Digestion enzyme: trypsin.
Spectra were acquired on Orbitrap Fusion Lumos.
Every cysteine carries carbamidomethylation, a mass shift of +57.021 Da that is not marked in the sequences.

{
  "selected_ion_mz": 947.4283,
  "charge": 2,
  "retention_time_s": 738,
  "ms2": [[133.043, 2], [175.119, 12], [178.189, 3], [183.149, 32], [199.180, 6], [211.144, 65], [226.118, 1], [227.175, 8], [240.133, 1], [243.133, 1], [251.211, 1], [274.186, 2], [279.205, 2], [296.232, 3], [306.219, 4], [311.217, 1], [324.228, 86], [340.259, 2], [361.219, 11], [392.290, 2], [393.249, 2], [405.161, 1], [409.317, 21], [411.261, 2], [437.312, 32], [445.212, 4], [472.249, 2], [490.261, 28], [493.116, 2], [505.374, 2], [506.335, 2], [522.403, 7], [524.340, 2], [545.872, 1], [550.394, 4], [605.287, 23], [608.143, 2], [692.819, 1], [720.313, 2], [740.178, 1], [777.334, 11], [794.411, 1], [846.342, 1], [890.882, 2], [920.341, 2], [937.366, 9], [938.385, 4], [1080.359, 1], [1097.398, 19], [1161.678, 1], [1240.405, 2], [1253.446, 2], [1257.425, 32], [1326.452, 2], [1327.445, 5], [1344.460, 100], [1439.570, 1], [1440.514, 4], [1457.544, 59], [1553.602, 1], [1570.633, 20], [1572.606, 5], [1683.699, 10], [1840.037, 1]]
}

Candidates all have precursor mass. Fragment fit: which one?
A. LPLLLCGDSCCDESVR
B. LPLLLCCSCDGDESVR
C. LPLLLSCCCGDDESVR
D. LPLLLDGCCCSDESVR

LPLLLSCCCGDDESVR, option C. Totals of matched b and y ions: 14 for A, 16 for B, 19 for C and 14 for D.

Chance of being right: 0.99
Fragment annotation: y11 = 1344.460 | b3 = 324.228 | b2 = 211.144 | y12 = 1457.544 | b4 = 437.312 | y10 = 1257.425 | a2 = 183.149 | y4 = 490.261 | y5 = 605.287 | a4 = 409.317 | y13 = 1570.633 | y9 = 1097.398 | y1 = 175.119 | y3 = 361.219 | y7 = 777.334 | y14 = 1683.699 | y8 = 937.366 | int LL = 227.175 | a5 = 522.403 | int LL-CO = 199.180 | b3-H2O = 306.219 | y12-NH3 = 1440.514 | b5 = 550.394 | a3 = 296.232 | y10-NH3 = 1240.405 | y15^2 = 890.882 | y6 = 720.313 | y11-H2O = 1326.452 | y4-H2O = 472.249 | y2 = 274.186 | imm C(cam) = 133.043 | int LLL = 340.259 | y8-NH3 = 920.341 | int CCGD = 493.116 | int PLLLS = 524.340 | y13-NH3 = 1553.602